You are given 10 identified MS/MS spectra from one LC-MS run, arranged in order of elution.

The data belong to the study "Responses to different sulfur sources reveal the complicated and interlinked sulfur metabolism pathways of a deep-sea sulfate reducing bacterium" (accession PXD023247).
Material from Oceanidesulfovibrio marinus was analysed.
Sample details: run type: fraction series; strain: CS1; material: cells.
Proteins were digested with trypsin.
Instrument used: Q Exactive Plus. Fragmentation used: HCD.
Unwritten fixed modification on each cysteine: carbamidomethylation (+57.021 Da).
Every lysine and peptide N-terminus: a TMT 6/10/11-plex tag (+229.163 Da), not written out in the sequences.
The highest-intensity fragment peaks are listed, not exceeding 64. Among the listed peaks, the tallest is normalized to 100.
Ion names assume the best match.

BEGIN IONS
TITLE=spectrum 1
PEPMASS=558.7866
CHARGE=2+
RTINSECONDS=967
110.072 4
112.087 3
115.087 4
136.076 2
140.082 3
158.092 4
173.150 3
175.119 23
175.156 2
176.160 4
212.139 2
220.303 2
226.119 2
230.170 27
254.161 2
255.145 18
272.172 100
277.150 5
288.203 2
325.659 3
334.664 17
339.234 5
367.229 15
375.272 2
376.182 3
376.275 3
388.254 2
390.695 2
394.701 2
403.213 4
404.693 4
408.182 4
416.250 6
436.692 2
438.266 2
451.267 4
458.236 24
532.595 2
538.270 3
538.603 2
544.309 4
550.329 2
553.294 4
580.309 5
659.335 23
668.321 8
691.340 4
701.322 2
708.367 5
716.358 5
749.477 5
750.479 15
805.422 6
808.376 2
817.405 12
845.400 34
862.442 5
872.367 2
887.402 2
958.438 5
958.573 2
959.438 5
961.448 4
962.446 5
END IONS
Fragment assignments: 175.119 y1 +R; 272.172 y2 +P; 458.236 y4 +GE; 701.322 y6 +QD; 416.250 b1 +W; 544.309 b2 +Q; 659.335 b3 +D; 716.358 b4 +G; 845.400 b5 +E; 158.092 y1-NH3; 254.161 y2-H2O; 255.145 y2-NH3; 388.254 a1; 817.405 a5; 112.087 R-NH3 immonium; 230.170 whole tag
Best match: WQDGEPR (0.99)
Likely also present: HADDM[Oxidation]GPQEYIR [z=3] - 288.203 y2; 438.266 b2; 451.267 y3; 553.294 b3; 580.309 y4; 668.321 b4; 708.367 y5; 805.422 y6; 862.442 y7

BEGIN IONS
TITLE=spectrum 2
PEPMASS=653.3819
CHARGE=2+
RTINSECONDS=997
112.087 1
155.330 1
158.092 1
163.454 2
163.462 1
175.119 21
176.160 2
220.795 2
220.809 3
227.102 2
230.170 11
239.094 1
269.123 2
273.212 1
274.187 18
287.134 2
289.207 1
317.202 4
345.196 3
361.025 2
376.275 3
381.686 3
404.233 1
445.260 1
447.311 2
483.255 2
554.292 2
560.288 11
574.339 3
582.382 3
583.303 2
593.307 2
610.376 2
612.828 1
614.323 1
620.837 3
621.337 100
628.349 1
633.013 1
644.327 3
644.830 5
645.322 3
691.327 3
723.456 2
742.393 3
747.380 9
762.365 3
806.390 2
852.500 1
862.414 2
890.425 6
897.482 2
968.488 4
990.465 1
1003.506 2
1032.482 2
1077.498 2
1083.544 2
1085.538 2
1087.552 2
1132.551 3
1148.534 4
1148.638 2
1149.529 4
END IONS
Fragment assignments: 376.275 y1 +K; 447.311 y2 +A; 723.456 y4 +YL; 852.500 y5 +E; 317.202 b1 +S; 583.303 b3 +HE; 289.207 a1; 230.170 whole tag
Best match: SHEYLAK (0.90)

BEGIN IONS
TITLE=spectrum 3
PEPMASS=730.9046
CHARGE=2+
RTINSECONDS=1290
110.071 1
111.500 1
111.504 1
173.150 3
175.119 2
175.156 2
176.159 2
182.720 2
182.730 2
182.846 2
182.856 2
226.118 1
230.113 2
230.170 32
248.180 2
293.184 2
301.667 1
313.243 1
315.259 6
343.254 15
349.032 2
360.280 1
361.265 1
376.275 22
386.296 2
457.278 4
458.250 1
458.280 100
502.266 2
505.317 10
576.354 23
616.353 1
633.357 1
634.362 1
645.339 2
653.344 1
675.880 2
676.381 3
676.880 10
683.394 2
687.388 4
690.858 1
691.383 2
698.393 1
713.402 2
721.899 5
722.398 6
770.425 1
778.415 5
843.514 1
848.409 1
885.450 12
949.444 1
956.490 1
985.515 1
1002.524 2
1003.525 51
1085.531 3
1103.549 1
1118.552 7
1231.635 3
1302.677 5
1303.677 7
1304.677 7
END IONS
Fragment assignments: 376.275 y1 +K; 505.317 y2 +E; 576.354 y3 +A; 691.383 y4 +D; 778.415 y5 +S; 1003.525 y7 +PQ; 502.266 y7²⁺; 1118.552 y8 +D; 343.254 b1 +L; 458.280 b2 +D; 683.394 b4 +PQ; 770.425 b5 +S; 885.450 b6 +D; 956.490 b7 +A; 1085.531 b8 +E; 985.515 y7-H2O; 315.259 a1; 721.899 precursor-H2O²⁺; 226.118 int(PQ); 230.170 whole tag; 722.398 precursor-H2O²⁺ isotope
Best match: LDPQSDAEK (0.99)

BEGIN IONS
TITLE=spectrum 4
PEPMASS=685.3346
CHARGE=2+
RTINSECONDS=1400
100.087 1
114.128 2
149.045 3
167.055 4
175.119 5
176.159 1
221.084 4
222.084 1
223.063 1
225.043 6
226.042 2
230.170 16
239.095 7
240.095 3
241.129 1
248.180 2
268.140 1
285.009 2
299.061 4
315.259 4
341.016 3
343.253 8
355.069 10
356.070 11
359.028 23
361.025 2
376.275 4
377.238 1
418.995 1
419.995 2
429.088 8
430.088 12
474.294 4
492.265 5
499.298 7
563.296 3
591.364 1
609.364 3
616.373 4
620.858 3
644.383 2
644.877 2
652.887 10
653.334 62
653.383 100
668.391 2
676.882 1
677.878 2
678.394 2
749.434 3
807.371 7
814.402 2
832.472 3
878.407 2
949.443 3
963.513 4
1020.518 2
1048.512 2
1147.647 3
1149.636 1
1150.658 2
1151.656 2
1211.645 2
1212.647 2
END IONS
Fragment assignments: 175.119 y1 +R; 563.296 y5; 377.238 b1 +F; 492.265 b2 +D; 807.371 b5 +EAD; 878.407 b6 +A; 949.443 b7 +A; 1048.512 b8 +V; 499.298 y5-CH4SO; 814.402 y8-CH4SO; 1020.518 a8; 653.334 precursor-CH4SO²⁺; 230.170 whole tag
Best match: FDEADAAVM[Oxidation]R (0.90)

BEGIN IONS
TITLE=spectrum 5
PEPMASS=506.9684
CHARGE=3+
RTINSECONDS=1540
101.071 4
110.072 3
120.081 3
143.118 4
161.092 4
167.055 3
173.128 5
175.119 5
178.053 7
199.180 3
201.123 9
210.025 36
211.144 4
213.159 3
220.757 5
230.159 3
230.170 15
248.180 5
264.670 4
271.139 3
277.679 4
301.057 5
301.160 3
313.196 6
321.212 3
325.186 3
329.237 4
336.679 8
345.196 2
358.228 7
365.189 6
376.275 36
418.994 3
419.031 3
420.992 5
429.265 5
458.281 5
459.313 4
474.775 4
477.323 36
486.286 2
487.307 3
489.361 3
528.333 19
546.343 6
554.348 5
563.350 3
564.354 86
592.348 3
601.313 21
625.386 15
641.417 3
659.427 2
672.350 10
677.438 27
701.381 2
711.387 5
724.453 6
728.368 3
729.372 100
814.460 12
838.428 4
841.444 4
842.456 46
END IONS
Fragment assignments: 376.275 y1 +K; 477.323 y2 +T; 564.354 y3 +S; 677.438 y4 +I; 358.228 b1 +Q; 429.265 b2 +A; 486.286 b3 +G; 601.313 b4 +D; 672.350 b5 +A; 729.372 b6 +G; 842.456 b7 +I; 459.313 y2-H2O; 230.159 y2-H2O²⁺; 546.343 y3-H2O; 659.427 y4-H2O; 701.381 a6; 814.460 a7; 173.128 int(IS-CO); 201.123 int(IS); 101.071 Q immonium; 230.170 whole tag
Best match: QAGDAGIISTK (0.99)

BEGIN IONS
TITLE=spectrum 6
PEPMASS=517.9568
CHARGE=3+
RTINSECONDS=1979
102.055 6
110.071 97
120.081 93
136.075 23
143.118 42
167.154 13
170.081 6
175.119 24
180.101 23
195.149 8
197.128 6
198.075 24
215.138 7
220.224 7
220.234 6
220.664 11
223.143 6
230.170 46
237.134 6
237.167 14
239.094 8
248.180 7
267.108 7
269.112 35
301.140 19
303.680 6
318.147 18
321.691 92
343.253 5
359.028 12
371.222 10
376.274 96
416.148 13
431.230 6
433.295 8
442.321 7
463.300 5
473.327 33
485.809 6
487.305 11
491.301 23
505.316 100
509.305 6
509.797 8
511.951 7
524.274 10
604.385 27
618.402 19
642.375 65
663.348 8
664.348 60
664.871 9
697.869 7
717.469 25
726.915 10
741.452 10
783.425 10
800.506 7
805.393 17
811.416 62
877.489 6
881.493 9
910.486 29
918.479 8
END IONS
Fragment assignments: 376.274 y1 +K; 505.316 y2 +E; 642.375 y3 +H; 321.691 y3²⁺; 371.222 y4²⁺ +V; 664.348 b4; 811.416 b5 +F; 910.486 b6 +V; 524.274 b7²⁺ +H; 487.305 y2-H2O; 783.425 a5; 511.951 precursor-H2O³⁺; 237.134 int(VH); 267.108 int(HE); 102.055 E immonium; 110.071 H immonium; 120.081 F immonium; 230.170 whole tag
Best match: ATDFFVHEK (0.98)

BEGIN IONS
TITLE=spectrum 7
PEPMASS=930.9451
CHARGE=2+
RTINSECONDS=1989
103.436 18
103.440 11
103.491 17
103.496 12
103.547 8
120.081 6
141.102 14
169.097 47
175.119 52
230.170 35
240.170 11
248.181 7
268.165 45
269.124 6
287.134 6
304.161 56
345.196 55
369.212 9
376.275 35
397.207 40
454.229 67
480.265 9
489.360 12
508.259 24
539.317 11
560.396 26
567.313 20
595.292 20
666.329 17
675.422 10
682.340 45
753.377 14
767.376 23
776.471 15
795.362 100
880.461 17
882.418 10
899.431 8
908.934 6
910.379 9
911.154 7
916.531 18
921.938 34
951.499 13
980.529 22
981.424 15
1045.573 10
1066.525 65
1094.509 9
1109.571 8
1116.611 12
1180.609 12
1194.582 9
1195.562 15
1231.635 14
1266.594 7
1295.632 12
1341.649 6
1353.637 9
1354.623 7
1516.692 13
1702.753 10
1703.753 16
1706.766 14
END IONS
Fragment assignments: 175.119 y1 +R; 304.161 y2 +E; 795.362 y7; 981.424 y9 +AD; 1094.509 y10 +L; 1195.562 y11 +T; 1266.594 y12 +A; 1353.637 y13 +S; 1516.692 y14 +Y; 345.196 b1 +D; 508.259 b2 +Y; 595.292 b3 +S; 666.329 b4 +A; 767.376 b5 +T; 880.461 b6 +L; 951.499 b7 +A; 1066.525 b8 +D; 1194.582 b10 +GA; 1341.649 b11 +F; 287.134 y2-NH3; 480.265 a2; 921.938 precursor-H2O²⁺; 120.081 F immonium; 230.170 whole tag
Best match: DYSATLADGAFSEER (0.99)

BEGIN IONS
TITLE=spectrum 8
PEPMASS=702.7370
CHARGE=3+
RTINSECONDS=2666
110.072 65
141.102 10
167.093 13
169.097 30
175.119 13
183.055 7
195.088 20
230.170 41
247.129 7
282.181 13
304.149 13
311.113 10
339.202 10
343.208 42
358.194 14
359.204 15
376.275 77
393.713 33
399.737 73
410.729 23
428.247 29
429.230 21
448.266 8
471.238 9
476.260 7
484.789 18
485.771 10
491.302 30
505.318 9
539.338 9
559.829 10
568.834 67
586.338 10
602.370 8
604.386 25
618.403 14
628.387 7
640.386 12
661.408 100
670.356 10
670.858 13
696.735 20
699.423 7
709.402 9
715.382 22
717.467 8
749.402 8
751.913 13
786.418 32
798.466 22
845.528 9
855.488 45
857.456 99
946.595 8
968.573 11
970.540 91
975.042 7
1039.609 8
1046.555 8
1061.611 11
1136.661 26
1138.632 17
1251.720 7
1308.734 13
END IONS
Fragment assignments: 376.275 y1 +K; 491.302 y2 +D; 604.386 y3 +L; 661.408 y4 +G; 798.466 y5 +H; 399.737 y5²⁺; 855.488 y6 +G; 428.247 y6²⁺; 968.573 y7 +L; 484.789 y7²⁺; 1039.609 y8 +A; 1136.661 y9 +P; 568.834 y9²⁺; 586.338 b3 +ENL; 715.382 b4 +E; 786.418 b5 +A; 857.456 b6 +A; 970.540 b7 +L; 1138.632 b9 +PA; 1251.720 b10 +L; 1308.734 b11 +G; 751.913 b13²⁺ +HG; 559.829 y9-H2O²⁺; 696.735 precursor-H2O³⁺; 141.102 int(PA-CO); 167.093 int(GH-CO); 169.097 int(PA); 195.088 int(GH); 282.181 int(ALP); 339.202 int(PALG); 476.260 int(PALGH); 110.072 H immonium; 230.170 whole tag
Best match: ENLEAALPALGHGLDK (0.99)

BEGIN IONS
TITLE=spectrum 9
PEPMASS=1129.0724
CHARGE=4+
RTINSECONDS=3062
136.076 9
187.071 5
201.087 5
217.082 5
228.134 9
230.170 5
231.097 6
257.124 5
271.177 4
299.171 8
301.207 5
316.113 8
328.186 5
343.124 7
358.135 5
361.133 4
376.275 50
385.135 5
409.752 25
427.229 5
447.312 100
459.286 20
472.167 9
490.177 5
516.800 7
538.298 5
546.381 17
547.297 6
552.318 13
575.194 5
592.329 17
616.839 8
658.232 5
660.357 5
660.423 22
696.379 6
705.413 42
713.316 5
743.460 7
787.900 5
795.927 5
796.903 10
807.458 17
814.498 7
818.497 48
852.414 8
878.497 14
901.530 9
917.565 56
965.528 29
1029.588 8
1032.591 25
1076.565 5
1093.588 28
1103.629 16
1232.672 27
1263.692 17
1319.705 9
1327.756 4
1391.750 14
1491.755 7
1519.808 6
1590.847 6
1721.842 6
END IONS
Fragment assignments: 376.275 y1 +K; 447.312 y2 +A; 546.381 y3 +V; 660.423 y4 +N; 807.458 y5 +M[Oxidation]; 878.497 y6 +A; 965.528 y7 +S; 1093.588 y8 +Q; 547.297 y8²⁺; 1263.692 y10 +GI; 1391.750 y12 +GA; 696.379 y12²⁺; 1519.808 y13 +Q; 1590.847 y14 +A; 795.927 y14²⁺; 301.207 b1 +A; 592.329 b4 +SGF; 705.413 b5 +L; 818.497 b6 +L; 917.565 b7 +V; 1032.591 b8 +D; 1103.629 b9 +A; 1232.672 b10 +E; 1319.705 b11 +S; 1491.755 b13 +GD; 1721.842 b15 +TE; 743.460 y5-CH4SO; 814.498 y6-CH4SO; 901.530 y7-CH4SO; 1029.588 y8-CH4SO; 1076.565 y8-NH3; 1327.756 y12-CH4SO; 187.071 int(DA); 201.087 int(AE); 217.082 int(ES); 228.134 int(NL); 231.097 int(TE); 257.124 int(AQG); 299.171 int(NLA); 316.113 int(DAE); 328.186 int(LVD); 358.135 int(NNE); 361.133 int(SGDT); 427.229 int(NLAQ); 136.076 Y immonium; 230.170 whole tag
Best match: ASGFLLVDAESGDTEYVNNEQNLNLAQGAGIQSAM[Oxidation]NVAK (0.99)

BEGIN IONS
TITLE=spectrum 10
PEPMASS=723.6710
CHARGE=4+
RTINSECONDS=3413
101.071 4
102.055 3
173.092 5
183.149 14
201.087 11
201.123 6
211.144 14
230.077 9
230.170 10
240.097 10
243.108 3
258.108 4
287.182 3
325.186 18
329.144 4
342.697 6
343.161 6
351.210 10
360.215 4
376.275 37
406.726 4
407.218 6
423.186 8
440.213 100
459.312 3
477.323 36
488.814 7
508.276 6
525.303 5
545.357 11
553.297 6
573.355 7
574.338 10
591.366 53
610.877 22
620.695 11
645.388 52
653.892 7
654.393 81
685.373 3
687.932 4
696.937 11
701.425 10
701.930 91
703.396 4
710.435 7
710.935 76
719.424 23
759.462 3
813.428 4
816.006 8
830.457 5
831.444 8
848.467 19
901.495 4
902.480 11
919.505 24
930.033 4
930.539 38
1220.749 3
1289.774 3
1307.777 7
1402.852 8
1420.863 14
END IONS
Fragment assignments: 376.275 y1 +K; 477.323 y2 +T; 591.366 y3 +N; 719.424 y4 +Q; 360.215 y4²⁺; 848.467 y5 +E; 919.505 y6 +A; 488.814 b4²⁺; 545.357 b5²⁺ +I; 1220.749 b6 +M; 610.877 b6²⁺; 1307.777 b7 +S; 654.393 b7²⁺; 1420.863 b8 +I; 710.935 b8²⁺; 759.462 b9²⁺ +P; 816.006 b10²⁺ +L; 930.539 b12²⁺ +ND; 459.312 y2-H2O; 573.355 y3-H2O; 574.338 y3-NH3; 287.182 y3-H2O²⁺; 351.210 y4-H2O²⁺; 830.457 y5-H2O; 831.444 y5-NH3; 901.495 y6-H2O; 902.480 y6-NH3; 1289.774 b7-H2O; 645.388 b7-H2O²⁺; 1402.852 b8-H2O; 701.930 b8-H2O²⁺; 173.092 int(AE-CO); 183.149 int(IP-CO); 201.087 int(AE); 201.123 int(SI); 211.144 int(IP); 230.077 int(ND); 240.097 int(EQ-H2O); 243.108 int(QN); 258.108 int(EQ); 325.186 int(PLN); 329.144 int(AEQ); 343.161 int(LND); 440.213 int(PLND); 553.297 int(PLNDI); 101.071 Q immonium; 102.055 E immonium; 230.170 whole tag
Best match: KLFEIMSIPLNDIAEQNTK (0.99)